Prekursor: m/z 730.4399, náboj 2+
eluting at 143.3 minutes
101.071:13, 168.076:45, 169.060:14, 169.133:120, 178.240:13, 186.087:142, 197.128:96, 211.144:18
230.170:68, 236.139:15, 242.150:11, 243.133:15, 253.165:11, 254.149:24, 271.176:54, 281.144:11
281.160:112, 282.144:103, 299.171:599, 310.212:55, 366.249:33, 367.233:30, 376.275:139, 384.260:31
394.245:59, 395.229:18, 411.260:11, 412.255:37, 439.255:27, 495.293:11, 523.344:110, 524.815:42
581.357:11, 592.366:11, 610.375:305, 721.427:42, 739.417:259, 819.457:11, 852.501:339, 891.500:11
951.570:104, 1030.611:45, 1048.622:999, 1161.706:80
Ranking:
- QGLLPVLESFK(tmt) (99%)
PTMs: a TMT 6/10/11-plex tag on K11
Molecular formula: C66[13C]4H115N14[15N]O18
Monoisotopic mass: 1458.8649 Da
Error: +0.2 ppm
Explained intensity: 96%
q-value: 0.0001
From protein: Apolipoprotein A-I (APOA1, A0ABI7YH13)
Residues: 289-299
Neutral mass: 1458.865 Da
Peaks accounted for:
101.071 → a1+
168.076 → b2-H2O+
169.060 → b2-NH3+
169.133 → int. PV-CO
186.087 → b2+
197.128 → int. PV
211.144 → int. LP
230.170 → intact tag
243.133 → int. LE
271.176 → a3+
281.160 → b3-H2O+
282.144 → b3-NH3+
299.171 → b3+
310.212 → int. LPV
376.275 → y1+
384.260 → a4+
394.245 → b4-H2O+
395.229 → b4-NH3+
412.255 → b4+
439.255 → int. PVLE
523.344 → y2+
524.815 → y7++
581.357 → y8++
592.366 → y3-H2O+
610.375 → y3+
721.427 → prec-H2O++
739.417 → y4+
852.501 → y5+
951.570 → y6+
1030.611 → y7-H2O+
1048.622 → y7+
1161.706 → y8+

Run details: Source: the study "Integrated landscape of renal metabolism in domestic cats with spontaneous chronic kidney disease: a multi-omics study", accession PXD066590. The biological source of the sample is Felis catus. Recorded for this sample: material: kidney medulla. The proteins had been digested by trypsin. For these measurements the instrument was Orbitrap Fusion Lumos.